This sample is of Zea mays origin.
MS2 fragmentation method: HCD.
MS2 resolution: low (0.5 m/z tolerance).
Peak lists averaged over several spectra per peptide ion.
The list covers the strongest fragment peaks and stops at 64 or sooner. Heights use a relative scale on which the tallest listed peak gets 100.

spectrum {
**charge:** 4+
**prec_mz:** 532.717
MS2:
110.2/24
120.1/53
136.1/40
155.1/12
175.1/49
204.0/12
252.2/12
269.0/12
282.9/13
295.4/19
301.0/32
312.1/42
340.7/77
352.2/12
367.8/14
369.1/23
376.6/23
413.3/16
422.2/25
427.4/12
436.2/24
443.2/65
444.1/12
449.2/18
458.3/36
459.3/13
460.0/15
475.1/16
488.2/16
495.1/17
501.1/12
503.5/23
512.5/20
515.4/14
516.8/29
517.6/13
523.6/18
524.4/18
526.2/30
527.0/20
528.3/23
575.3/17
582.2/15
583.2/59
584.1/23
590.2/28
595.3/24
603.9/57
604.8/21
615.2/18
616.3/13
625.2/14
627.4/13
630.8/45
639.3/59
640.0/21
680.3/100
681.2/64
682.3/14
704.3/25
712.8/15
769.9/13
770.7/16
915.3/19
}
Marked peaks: 175.1: y1, 312.1: y2, 443.2: y3, 590.2: y4, 704.3: y5, 369.1: b3, 367.8: b6++, 436.2: b7++, 575.3: b9++, 603.9: b10++, 639.3: b11++, 712.8: b12++, 769.9: b13++, 204.0: a2, 528.3: precursor-H2O++++, 110.2: imm H, 120.1: imm F, 136.1: imm Y, 444.1: y3 M+1
Potential peptides:
1. C[Carbamidomethyl]AHHNNHYDGAM[Oxidation]NFMHR 0.99
Chemical formula: C87H122N32O26S3 | Monoisotopic mass: 2126.8370 Da | Intensity explained: 36% | Backbone bonds with an ion: 11 of 16 | Residues whose order the peaks leave open: C1-H3, H4-N6, Y8-D9